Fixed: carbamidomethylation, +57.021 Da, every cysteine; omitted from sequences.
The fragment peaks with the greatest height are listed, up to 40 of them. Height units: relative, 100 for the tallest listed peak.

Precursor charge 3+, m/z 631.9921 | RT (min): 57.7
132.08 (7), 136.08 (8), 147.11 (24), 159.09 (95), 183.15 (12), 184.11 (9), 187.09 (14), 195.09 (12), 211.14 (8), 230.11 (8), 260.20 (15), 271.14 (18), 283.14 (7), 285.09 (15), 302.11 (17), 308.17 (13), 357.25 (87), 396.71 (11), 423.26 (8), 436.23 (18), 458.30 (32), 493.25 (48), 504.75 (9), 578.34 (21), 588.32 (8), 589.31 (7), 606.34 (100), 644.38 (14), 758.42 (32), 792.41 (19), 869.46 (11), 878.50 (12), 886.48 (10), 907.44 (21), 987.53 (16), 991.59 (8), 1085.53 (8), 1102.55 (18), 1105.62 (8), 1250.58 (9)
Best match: HGIQGLWDTQNWTPLK
Est. probability: 0.99
Other possibilities: none found
PTMs: none
Monoisotopic mass: 1892.9533 Da
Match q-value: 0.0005
Species: Psylliodes chrysocephalus
Measured neutral mass: 1892.954 Da
Peptide ends: one end was not made by the enzyme
Order not fixed by the main ion series: H1-G2
Peaks accounted for: y1 (147.11); Imm-W (159.09); internal-PL-28 (183.15); b2 (195.09); internal-PL (211.14); internal-TQ (230.11); y2 (260.20); internal-WD (302.11); b3 (308.17); y3 (357.25); b7^2 (396.71); b4 (436.23); y4 (458.30); b5 (493.25); b9^2 (504.75); a6 (578.34); b6-18 (588.32); b6-17 (589.31); b6 (606.34); y5 (644.38); y6 (758.42); b7 (792.41); y7-17 (869.46); y7 (886.48); b8 (907.44); y8 (987.53); y9-17 (1085.53); y9 (1102.55); b11 (1250.58)

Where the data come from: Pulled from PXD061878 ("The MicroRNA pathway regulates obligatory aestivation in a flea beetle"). The sample was sourced from Psylliodes chrysocephalus. Recorded for this sample: material: whole body, adult females (pool of 4). Proteins were proteolysed with trypsin. Data were collected with HCD fragmentation on Q Exactive.